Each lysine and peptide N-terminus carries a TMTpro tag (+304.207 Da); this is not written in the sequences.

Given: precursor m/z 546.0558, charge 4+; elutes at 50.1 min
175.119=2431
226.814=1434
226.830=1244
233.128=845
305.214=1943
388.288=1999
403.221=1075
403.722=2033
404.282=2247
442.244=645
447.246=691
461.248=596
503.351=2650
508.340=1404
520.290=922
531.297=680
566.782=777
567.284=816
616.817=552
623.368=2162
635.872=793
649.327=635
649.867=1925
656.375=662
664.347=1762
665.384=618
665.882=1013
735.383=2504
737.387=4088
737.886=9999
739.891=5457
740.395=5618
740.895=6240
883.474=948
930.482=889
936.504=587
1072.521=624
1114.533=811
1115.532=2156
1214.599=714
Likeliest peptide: ETEAMKPYN(+0.98)GK [99%]
Modifications: deamidation on N9
Chemical formula: C78[13C]21H160N16[15N]6O29S
Calculated monoisotopic mass: 2180.1969 Da
Mass error: -1.3 ppm
Share of listed intensity explained: 16%
Cleavages seen: 5 of 10
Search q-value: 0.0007
Source protein: Uncharacterized protein (Bd0120, Q6MRG5)
Protein positions: 36-46
Protein's organism: Bdellovibrio bacteriovorus
Stretches of unproven order: E1-E3, M5-K6, P7-Y8, G10-K11
Interpreted peaks: y2 (508.340), y3 (623.368), y5++ (442.244), b3 (664.347), b4 (735.383), b6++ (649.867), tag ion (305.214)

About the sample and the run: Digest: trypsin. Instrument of acquisition: Orbitrap Fusion Lumos.